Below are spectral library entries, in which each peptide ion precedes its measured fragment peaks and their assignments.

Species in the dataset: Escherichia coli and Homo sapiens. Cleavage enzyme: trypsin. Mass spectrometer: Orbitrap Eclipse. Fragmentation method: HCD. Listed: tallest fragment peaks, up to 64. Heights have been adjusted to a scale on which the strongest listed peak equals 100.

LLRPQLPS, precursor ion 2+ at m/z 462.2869
84.044 | 8 = imm(Q-NH3)
84.081 | 30
86.096 | 100 = imm(L/I)
100.112 | 14
101.071 | 7 = imm(Q)
102.055 | 9
104.053 | 35
110.071 | 16
120.081 | 87
129.102 | 30
130.086 | 9
136.076 | 34
140.107 | 21
145.097 | 12
147.113 | 18
157.134 | 7
173.092 | 7
173.128 | 7
175.119 | 20
177.102 | 7
185.092 | 6 = y2-H2O
188.074 | 14
191.118 | 5
199.181 | 9 = a2
201.123 | 7
203.103 | 83 = y2
205.097 | 11
215.139 | 5
226.119 | 5
233.095 | 44
235.144 | 11
248.161 | 10
261.091 | 59
275.635 | 12
278.153 | 8
290.701 | 6
300.156 | 5
304.698 | 7 = b5++
307.144 | 10
322.188 | 9
338.182 | 88
359.029 | 13
379.201 | 11
383.277 | 9 = b3
429.089 | 6
453.209 | 5
459.242 | 8
478.270 | 9
533.236 | 6
550.262 | 43
580.393 | 7 = a5
591.354 | 9
608.388 | 32 = b5
641.296 | 10
659.362 | 8
660.364 | 17
663.346 | 30
693.476 | 72 = a6
697.400 | 5 = y6
720.394 | 6
721.471 | 42 = b6
777.417 | 22
792.388 | 12
811.400 | 14
Match confidence: high